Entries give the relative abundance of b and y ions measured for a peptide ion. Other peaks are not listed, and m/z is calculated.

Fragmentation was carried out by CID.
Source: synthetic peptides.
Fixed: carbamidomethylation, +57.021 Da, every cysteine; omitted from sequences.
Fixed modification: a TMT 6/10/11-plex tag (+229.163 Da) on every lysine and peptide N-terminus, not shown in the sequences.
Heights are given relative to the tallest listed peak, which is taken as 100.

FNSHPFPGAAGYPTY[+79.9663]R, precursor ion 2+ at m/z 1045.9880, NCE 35
377.24  13.00 <b1>
418.15  4.00 <y2>
489.71  8.00 <y8^2>
491.28  18.99 <b2>
518.22  3.00 <y9^2>
519.20  4.00 <y3>
557.29  6.00 <b8^2>
566.74  2.00 <y10^2>
578.31  26.00 <b3>
616.25  42.99 <y4>
628.32  1.00 <b10^2>
656.84  5.00 <b11^2>
688.81  12.00 <y12^2>
715.37  73.00 <b4>
738.37  3.00 <b12^2>
757.33  9.00 <y13^2>
779.31  15.00 <y5>
786.89  7.00 <b13^2>
800.85  4.00 <y14^2>
812.43  5.00 <b5>
836.33  33.01 <y6>
837.42  18.01 <b14^2>
857.87  8.00 <y15^2>
907.37  21.00 <y7>
958.93  15.00 <b15^2>
959.49  81.01 <b6>
978.41  17.00 <y8>
1035.43  9.00 <y9>
1056.55  4.00 <b7>
1113.57  10.00 <b8>
1132.48  75.98 <y10>
1184.60  16.00 <b9>
1255.64  25.00 <b10>
1279.55  21.00 <y11>
1312.66  10.00 <b11>
1376.60  100.00 <y12>
1475.73  38.99 <b12>
1513.66  5.00 <y13>
1600.69  11.00 <y14>
1714.74  9.00 <y15>
1916.86  9.00 <b15>

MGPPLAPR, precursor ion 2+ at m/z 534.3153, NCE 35
175.12  7.00 <y1>
228.65  3.00 <y4^2>
272.17  11.00 <y2>
325.70  9.00 <y6^2>
343.21  5.00 <y3>
361.21  33.01 <b1>
418.23  41.99 <b2>
456.29  2.00 <y4>
515.28  8.00 <b3>
553.35  6.00 <y5>
650.40  39.99 <y6>
707.42  85.01 <y7>
725.42  45.00 <b5>
796.46  100.00 <b6>
893.51  7.00 <b7>

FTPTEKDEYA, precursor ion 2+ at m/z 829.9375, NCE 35
377.24  18.99 <b1>
478.29  18.01 <b2>
581.85  8.00 <b6^2>
591.30  1.00 <y8^2>
639.36  100.00 <b7^2>
641.82  2.00 <y9^2>
676.39  3.00 <b4>
703.88  54.98 <b8^2>
785.41  38.99 <b9^2>
805.43  12.00 <b5>
854.45  11.00 <y5>
983.49  2.00 <y6>
1084.54  2.00 <y7>
1181.59  42.99 <y8>
1282.64  18.01 <y9>

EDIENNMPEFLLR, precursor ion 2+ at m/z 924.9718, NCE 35
288.20  1.00 <y2>
359.21  17.00 <b1>
401.29  3.00 <y3>
474.24  100.00 <b2>
548.36  39.99 <y4>
587.32  23.00 <b3>
677.40  3.00 <y5>
688.36  8.00 <y11^2>
716.37  38.99 <b4>
774.45  54.98 <y6>
830.41  22.00 <b5>
905.49  18.01 <y7>
944.45  52.00 <b6>
1019.53  20.00 <y8>
1075.49  81.01 <b7>
1133.58  49.00 <y9>
1172.55  2.00 <b8>
1262.62  35.01 <y10>
1301.59  31.01 <b9>
1375.70  72.02 <y11>
1448.66  10.00 <b10>
1490.73  23.00 <y12>
1561.74  9.00 <b11>
1674.82  15.00 <b12>

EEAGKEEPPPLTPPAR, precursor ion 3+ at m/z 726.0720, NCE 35
359.21  4.00 <b1>
376.23  2.00 <y7^2>
424.75  6.00 <y8^2>
440.26  10.00 <y4>
473.28  9.00 <y9^2>
487.29  9.00 <b5^2>
488.26  7.00 <b2>
537.80  8.00 <y10^2>
541.31  4.00 <y5>
551.81  27.00 <b6^2>
559.29  2.00 <b3>
602.32  18.99 <y11^2>
616.31  100.00 <b4>
654.39  1.00 <y6>
664.86  21.00 <b8^2>
713.38  6.00 <b9^2>
751.45  9.00 <y7>
761.91  2.00 <b10^2>
780.95  2.00 <y12^2>
809.46  4.00 <y13^2>
818.45  8.00 <b11^2>
844.98  12.00 <y14^2>
848.50  13.00 <y8>
868.98  8.00 <b12^2>
909.50  9.00 <y15^2>
945.55  62.01 <y9>
1001.55  6.00 <b15^2>
1074.59  8.00 <y10>
1102.61  2.00 <b6>
1203.64  4.00 <y11>
1231.66  12.00 <b7>

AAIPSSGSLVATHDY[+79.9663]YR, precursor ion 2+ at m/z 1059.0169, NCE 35
301.21  4.00 <b1>
372.24  39.99 <b2>
485.33  95.02 <b3>
581.21  24.00 <y3>
582.38  9.00 <b4>
652.79  1.00 <y10^2>
669.41  7.00 <b5>
696.24  10.00 <y4>
711.40  1.00 <b13^2>
724.81  2.00 <y12^2>
756.45  7.00 <b6>
768.33  3.00 <y13^2>
768.91  4.00 <b14^2>
813.47  7.00 <b7>
816.86  6.00 <y14^2>
833.30  17.00 <y5>
873.40  2.00 <y15^2>
890.43  5.00 <b15^2>
900.50  12.00 <b8>
908.92  5.00 <y16^2>
934.35  29.00 <y6>
971.96  7.00 <b16^2>
1005.38  62.99 <y7>
1013.58  24.00 <b9>
1104.45  12.00 <y8>
1112.65  30.00 <b10>
1183.69  18.99 <b11>
1217.54  4.00 <y9>
1284.74  10.00 <b12>
1304.57  4.00 <y10>
1361.59  10.00 <y11>
1421.80  5.00 <b13>
1448.62  8.00 <y12>
1535.65  28.00 <y13>
1536.82  24.00 <b14>
1632.71  100.00 <y14>
1745.79  6.00 <y15>
1816.83  3.00 <y16>
1942.91  4.00 <b16>

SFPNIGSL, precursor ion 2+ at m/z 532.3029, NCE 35
219.13  23.33 <y2>
276.16  33.32 <y3>
389.24  23.33 <y4>
464.27  43.33 <b2>
503.28  10.00 <y5>
600.34  30.00 <y6>
675.37  50.00 <b4>
788.45  100.00 <b5>
845.47  46.66 <b6>
932.50  13.33 <b7>

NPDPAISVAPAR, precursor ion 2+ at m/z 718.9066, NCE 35
343.21  2.00 <y3>
344.21  18.99 <b1>
414.25  1.00 <y4>
441.27  2.00 <b2>
556.29  87.99 <b3>
600.35  4.00 <y6>
724.38  2.00 <b5>
837.47  2.00 <b6>
881.52  100.00 <y9>
996.55  1.00 <y10>
1023.57  2.00 <b8>
1093.60  24.00 <y11>
1094.60  14.00 <b9>
1262.69  2.00 <b11>